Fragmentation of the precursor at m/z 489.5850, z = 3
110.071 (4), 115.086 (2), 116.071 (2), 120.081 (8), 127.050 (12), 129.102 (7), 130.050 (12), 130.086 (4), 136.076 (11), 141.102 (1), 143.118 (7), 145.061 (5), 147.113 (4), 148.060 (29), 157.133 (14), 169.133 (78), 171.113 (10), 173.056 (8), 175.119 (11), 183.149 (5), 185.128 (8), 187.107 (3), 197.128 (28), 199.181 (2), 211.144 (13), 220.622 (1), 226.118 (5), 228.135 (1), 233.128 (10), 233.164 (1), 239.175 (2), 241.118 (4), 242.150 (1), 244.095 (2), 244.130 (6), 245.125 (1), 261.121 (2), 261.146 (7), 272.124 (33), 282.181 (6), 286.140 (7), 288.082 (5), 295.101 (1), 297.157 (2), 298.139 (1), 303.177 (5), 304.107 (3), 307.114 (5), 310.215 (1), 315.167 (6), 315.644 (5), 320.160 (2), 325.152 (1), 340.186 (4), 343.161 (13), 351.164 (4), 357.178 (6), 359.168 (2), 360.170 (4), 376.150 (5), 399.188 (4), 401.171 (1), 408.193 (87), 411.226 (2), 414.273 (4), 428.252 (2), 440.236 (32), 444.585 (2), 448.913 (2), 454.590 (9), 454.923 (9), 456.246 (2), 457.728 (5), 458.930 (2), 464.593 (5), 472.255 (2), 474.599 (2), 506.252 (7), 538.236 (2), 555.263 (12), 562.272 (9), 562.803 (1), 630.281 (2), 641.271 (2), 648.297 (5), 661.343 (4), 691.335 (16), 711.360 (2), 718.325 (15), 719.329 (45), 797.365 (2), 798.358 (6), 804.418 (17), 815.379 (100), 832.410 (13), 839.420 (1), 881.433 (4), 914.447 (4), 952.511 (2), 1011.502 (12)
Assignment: GDVALPVPYDHQR
P(correct): 0.99
Could also be: none in contention
Modified residues: none
Molecular formula: C65H99N19O20
Monoisotopic mass: 1465.7314 Da
Intensity explained: 65%
Bonds covered: 11 of 12
Source protein: Platelet-derived growth factor receptor beta (PDGFRB, P09619)
Species: Homo sapiens
Measured neutral mass: 1465.733 Da
Order taken from the database: G1-D2
Fragment annotation: 175.119 y1, 303.177 y2, 440.236 y3, 220.622 y3²⁺, 555.263 y4, 718.325 y5, 815.379 y6, 408.193 y6²⁺, 914.447 y7, 457.728 y7²⁺, 1011.502 y8, 506.252 y8²⁺, 173.056 b2, 272.124 b3, 343.161 b4, 456.246 b5, 538.236 y4-NH3, 797.365 y6-H2O, 798.358 y6-NH3, 399.188 y6-H2O²⁺, 325.152 b4-H2O, 145.061 a2, 244.130 a3, 315.167 a4, 428.252 a5, 143.118 int. VA-CO, 157.133 int. AL-CO, 169.133 int. PV-CO, 171.113 int. VA, 183.149 int. LP-CO, 185.128 int. AL, 197.128 int. PV, 211.144 int. LP, 233.128 int. PY-CO, 261.121 int. PY, 282.181 int. ALP, 286.140 int. DVA, 310.215 int. LPV, 376.150 int. PYD, 641.271 int. PYDHQ, 110.071 immonium H, 136.076 immonium Y

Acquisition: Sample: Homo sapiens. Sample conditions: material: urine; clinical group: healthy; extract: protein fraction (ultrafiltration retentate, digested); fraction: fraction 6; method: LC-MS/MS, Q Exactive. For these spectra the fragmentation method was HCD.